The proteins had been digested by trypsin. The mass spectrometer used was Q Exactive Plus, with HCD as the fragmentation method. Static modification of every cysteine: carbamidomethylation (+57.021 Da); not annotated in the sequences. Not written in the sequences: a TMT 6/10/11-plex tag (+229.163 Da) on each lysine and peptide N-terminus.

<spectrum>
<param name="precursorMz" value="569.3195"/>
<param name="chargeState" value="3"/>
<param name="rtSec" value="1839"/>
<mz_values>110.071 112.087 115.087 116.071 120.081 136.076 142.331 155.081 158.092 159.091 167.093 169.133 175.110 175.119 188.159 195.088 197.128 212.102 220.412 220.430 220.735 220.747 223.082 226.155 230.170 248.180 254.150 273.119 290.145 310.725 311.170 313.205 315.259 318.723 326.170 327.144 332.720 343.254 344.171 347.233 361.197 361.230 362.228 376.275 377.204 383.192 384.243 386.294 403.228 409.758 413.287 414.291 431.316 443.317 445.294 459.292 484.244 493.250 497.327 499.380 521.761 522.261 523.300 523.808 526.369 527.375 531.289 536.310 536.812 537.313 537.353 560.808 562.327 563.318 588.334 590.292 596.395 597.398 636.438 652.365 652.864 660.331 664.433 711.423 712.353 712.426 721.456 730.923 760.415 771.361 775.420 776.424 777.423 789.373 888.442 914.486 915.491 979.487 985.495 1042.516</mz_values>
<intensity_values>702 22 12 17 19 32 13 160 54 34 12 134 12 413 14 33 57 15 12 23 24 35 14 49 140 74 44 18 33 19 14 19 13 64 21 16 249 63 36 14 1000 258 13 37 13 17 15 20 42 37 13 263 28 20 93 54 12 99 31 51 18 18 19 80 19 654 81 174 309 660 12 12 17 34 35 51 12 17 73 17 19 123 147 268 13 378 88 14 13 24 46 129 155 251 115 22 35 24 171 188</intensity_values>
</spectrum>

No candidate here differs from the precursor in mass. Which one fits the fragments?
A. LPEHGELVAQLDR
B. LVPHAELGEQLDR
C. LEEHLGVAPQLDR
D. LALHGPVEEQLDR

D fits best. b and y ions with a match: 7 for A, 9 for B, 7 for C and 24 for D.

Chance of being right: 0.99
Annotated peaks:
y1 175.119
y2 290.145
y3 403.228
y4 531.289
y5 660.331
y6 789.373
y7 888.442
y8 985.495
y8^2 493.250
y9 1042.516
y9^2 521.761
y10^2 590.292
b1 343.254
b2 414.291
b3 527.375
b4 664.433
b4^2 332.720
b5 721.456
b5^2 361.230
b6^2 409.758
b7^2 459.292
b8^2 523.808
b9^2 588.334
b10^2 652.365
y1-17 158.092
y2-17 273.119
y6-18 771.361
y8-18^2 484.244
a1 315.259
a2 386.294
a3 499.380
a4 636.438
precursor-18^3 563.318
internal GP 155.081
internal HG-28 167.093
internal PV-28 169.133
internal HG 195.088
internal PV 197.128
internal GPV 254.150
internal PVE 326.170
internal GPVE 383.192
H immonium 110.071
R-17 immonium 112.087
tag ion 230.170
y9^2 iso1 522.261
b10^2 iso1 652.864